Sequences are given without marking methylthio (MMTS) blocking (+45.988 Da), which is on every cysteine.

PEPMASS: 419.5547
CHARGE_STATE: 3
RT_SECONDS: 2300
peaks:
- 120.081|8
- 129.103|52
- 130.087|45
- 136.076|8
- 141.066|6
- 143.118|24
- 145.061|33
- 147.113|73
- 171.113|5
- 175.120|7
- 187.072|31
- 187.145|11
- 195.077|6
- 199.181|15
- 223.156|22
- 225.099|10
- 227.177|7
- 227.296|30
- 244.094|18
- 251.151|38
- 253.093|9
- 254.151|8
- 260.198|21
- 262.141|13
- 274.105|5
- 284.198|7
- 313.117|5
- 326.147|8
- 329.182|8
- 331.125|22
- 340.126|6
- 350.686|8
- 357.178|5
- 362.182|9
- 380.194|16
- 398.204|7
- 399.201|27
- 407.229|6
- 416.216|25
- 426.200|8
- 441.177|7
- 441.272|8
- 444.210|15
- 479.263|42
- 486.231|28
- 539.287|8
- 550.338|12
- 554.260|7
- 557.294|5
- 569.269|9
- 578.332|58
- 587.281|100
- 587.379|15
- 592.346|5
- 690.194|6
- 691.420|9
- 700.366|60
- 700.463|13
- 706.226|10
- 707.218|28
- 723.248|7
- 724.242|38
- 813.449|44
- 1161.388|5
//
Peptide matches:
1) SGEGIIITSHDK (99%)
Molecular formula: C53H89N15O20
Calculated mass: 1255.6408 Da
Precursor mass error: +1.1 ppm
Share of listed intensity explained: 61%
Backbone bonds with an ion: 10 of 11
Precursor neutral mass: 1255.642 Da
Order taken from the database: S1-G2
Peak annotations:
147.11 y1 +K
262.14 y2 +D
399.20 y3 +H
486.23 y4 +S
587.28 y5 +T
700.37 y6 +I
350.69 y6 2+
813.45 y7 +I
407.23 y7 2+
145.06 b2 +SG
274.11 b3 +E
331.13 b4 +G
444.21 b5 +I
557.29 b6 +I
129.10 y1-H2O
130.09 y1-NH3
569.27 y5-H2O
313.12 b4-H2O
426.20 b5-H2O
539.29 b6-H2O
416.22 a5
143.12 int GI-CO
171.11 int GI
187.07 int GE
199.18 int II-CO
225.10 int SH
227.18 int II
244.09 int GEG
253.09 int HD
284.20 int GII
326.15 int TSH
340.13 int SHD
357.18 int GEGI
441.18 int TSHD

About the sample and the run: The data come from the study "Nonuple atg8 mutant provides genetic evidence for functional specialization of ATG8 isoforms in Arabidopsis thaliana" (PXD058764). The analysed material came from Arabidopsis thaliana. Experimental condition: strain: Col-0; material: seedlings, 7-day-old; extract: streptavidin pull-down of biotinylated proteins, on-bead trypsin digest. Digestion: trypsin. Fragmentation by HCD; spectra measured on Orbitrap Exploris 480.